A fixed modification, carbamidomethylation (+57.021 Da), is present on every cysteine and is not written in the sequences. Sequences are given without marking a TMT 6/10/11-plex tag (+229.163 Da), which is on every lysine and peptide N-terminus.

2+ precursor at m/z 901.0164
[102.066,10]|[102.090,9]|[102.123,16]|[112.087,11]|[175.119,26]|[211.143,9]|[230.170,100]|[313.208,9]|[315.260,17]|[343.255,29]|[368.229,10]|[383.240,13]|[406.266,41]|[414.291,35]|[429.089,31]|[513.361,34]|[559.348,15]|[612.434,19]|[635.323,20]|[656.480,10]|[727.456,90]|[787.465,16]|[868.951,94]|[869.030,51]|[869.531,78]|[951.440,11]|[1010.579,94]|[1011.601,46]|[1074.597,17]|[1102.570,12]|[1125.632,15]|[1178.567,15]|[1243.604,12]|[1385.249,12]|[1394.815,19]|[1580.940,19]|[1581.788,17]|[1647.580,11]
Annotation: 175.119 is y1, 343.255 is b1, 414.291 is b2, 513.361 is b3, 612.434 is b4, 727.456 is b5, 368.229 is y3-NH3, 1010.579 is y9-CH4SO, 315.260 is a1, 112.087 is imm(R-NH3), 230.170 is cleaved tag
Leading candidate: LAVVDPLFGM(ox)QPIR (0.90)
Modified residues: oxidation on M10
Theoretical neutral mass: 1800.0171 Da
Precursor error: +0.7 ppm
Bonds covered: 6 of 13
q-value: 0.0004
Source protein: Asparagine synthetase [glutamine-hydrolyzing] (Asns, P49088)

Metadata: Species of origin: Rattus norvegicus. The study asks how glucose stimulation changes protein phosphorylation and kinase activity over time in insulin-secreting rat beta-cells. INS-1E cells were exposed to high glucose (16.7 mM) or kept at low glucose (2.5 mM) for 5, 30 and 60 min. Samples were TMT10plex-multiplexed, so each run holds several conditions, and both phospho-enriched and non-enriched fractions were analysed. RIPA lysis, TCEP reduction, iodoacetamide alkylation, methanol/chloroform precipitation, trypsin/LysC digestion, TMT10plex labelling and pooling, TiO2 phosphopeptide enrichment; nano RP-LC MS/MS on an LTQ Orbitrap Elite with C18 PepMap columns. Conditions of this sample: strain: INS-1E; material: cell lysate; medium: Krebs-Ringer bicarbonate HEPES buffer; multiplexed conditions: high glucose 16.7 mM and low glucose 2.5 mM at 5, 30 and 60 min. Proteolysis: trypsin. The instrument was LTQ Orbitrap Elite.